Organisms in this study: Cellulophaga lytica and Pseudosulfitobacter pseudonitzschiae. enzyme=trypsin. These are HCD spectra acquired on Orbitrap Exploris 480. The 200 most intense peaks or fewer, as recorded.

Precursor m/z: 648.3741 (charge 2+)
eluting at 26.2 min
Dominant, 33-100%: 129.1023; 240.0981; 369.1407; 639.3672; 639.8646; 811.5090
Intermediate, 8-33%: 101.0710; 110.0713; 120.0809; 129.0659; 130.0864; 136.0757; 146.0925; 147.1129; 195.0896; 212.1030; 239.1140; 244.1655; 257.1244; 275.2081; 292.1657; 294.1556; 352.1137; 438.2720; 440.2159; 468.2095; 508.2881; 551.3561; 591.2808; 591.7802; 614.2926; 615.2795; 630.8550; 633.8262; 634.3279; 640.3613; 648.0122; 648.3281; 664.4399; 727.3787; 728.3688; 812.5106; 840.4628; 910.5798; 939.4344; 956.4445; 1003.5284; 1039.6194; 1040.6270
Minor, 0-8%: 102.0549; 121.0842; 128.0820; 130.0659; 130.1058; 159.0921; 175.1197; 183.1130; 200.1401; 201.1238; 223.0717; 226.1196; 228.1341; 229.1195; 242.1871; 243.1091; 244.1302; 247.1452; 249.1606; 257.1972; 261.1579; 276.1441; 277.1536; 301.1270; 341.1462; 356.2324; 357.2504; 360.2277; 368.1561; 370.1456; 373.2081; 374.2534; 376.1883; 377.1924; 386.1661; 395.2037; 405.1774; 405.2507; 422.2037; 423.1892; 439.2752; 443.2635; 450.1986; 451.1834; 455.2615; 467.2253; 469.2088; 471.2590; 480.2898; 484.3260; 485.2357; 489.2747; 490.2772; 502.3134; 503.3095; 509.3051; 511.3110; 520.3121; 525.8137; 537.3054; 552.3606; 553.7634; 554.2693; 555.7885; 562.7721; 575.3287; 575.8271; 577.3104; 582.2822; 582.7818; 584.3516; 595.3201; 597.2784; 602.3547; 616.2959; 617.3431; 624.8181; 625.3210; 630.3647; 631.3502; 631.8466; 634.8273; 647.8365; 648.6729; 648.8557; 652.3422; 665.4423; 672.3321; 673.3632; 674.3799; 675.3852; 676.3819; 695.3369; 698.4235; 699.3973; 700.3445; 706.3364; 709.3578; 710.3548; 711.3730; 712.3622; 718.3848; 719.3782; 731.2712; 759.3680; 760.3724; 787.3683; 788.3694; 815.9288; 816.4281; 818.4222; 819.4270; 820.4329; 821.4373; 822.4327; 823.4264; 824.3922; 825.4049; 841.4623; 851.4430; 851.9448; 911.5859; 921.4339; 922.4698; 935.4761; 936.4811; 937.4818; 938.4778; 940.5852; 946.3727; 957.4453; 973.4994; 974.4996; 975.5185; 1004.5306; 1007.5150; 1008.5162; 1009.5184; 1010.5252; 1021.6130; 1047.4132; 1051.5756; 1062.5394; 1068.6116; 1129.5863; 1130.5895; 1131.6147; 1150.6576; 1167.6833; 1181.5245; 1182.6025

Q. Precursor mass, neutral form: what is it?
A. (m/z − 1.00728) × 2 = 1294.734 Da.

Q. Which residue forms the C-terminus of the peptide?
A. Lysine, K.

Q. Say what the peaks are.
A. 147.1129 -> y1 +K; 275.2081 -> y2 +K; 438.2720 -> y3 +Y; 551.3561 -> y4 +L; 664.4399 -> y5 +I; 811.5090 -> y6 +F; 910.5798 -> y7 +V; 1039.6194 -> y8 +E; 520.3121 -> y8^2+; 1167.6833 -> y9 +Q; 257.1244 -> b2 +QQ; 386.1661 -> b3 +E; 485.2357 -> b4 +V; 129.1023 -> y1-H2O; 130.0864 -> y1-NH3; 257.1972 -> y2-H2O; 1021.6130 -> y8-H2O; 511.3110 -> y8-H2O^2+; 1150.6576 -> y9-NH3; 575.8271 -> y9-NH3^2+; 239.1140 -> b2-H2O; 240.0981 -> b2-NH3; 368.1561 -> b3-H2O; 369.1407 -> b3-NH3; 467.2253 -> b4-H2O; 468.2095 -> b4-NH3; 614.2926 -> b5-H2O; 615.2795 -> b5-NH3; 727.3787 -> b6-H2O; 728.3688 -> b6-NH3; 840.4628 -> b7-H2O; 1003.5284 -> b8-H2O; 1131.6147 -> b9-H2O; 101.0710 -> a1; 639.3672 -> precursor-H2O^2+; 201.1238 -> internal-EV-CO; 229.1195 -> internal-EV; 247.1452 -> internal-VF; 249.1606 -> internal-LY-CO; 261.1579 -> internal-FI; 277.1536 -> internal-LY; 292.1657 -> internal-YK; 360.2277 -> internal-VFI; 376.1883 -> internal-EVF; 405.2507 -> internal-LYK; 489.2747 -> internal-EVFI; 537.3054 -> internal-FILY; 102.0549 -> imm. E; 120.0809 -> imm. F; 136.0757 -> imm. Y; 121.0842 -> imm. F isotope; 130.1058 -> y1-H2O isotope; 370.1456 -> b3-NH3 isotope; 439.2752 -> y3 isotope; 469.2088 -> b4-NH3 isotope; 552.3606 -> y4 isotope; 639.8646 -> precursor-H2O^2+ isotope; 640.3613 -> precursor-H2O^2+ 2nd isotope; 665.4423 -> y5 isotope; 812.5106 -> y6 isotope; 841.4623 -> b7-H2O isotope; 911.5859 -> y7 isotope; 1004.5306 -> b8-H2O isotope; 1040.6270 -> y8 isotope

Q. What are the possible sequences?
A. QQEVFILYKK
Chance of being right: 0.99
Runners-up: none found

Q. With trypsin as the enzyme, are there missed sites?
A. 1: after K9.

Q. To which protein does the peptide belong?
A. NH(3)-dependent NAD(+) synthetase (Celly_2005, F0RDR6, Cellulophaga lytica), residues 231 to 240.

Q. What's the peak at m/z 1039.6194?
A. m/z 1039.6194, ion y8, the last 8 residues (EVFILYKK), charge 1+.

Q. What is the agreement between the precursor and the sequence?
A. m/z (calc) = 648.3715; error = +4.0 ppm.